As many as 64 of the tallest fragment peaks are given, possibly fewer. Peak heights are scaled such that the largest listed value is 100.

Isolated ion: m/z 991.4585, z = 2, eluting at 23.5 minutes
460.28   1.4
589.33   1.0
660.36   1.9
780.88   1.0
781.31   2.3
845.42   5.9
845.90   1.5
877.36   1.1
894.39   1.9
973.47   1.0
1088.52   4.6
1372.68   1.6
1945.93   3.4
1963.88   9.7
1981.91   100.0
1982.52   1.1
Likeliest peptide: YEESTGNLDQNAAEALEK [90%]
Elemental formula: C82H128N22O35; Calculated mass: 1980.8912 Da; Mass error: +5.6 ppm; Cleavages seen: 8 of 17; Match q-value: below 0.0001; Protein: Uncharacterized protein (L915_17825, W2FXW6); Position in protein: 1051-1068; Observed mass: 1980.902 Da
Ion assignments: 460.28 (y4), 589.33 (y5), 660.36 (y6), 780.88 (y15²⁺), 781.31 (b7), 845.42 (y16²⁺), 877.36 (b8-NH3), 894.39 (b8), 1088.52 (y10), 1372.68 (y13), 1981.91 (precursor)

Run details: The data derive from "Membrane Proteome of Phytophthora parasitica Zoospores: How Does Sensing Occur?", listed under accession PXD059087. This one is from Phytophthora nicotianae. Sample conditions: material: zoospore flagella membrane fraction; time: zoospore stage; medium: V8 liquid medium, then 2% water agar for 7 days, zoospores released in water; extract: membrane-enriched (Mem-PER), SDS-PAGE gel band in-gel tryptic digest. Digestion enzyme: trypsin. MS/MS acquired on timsTOF Pro.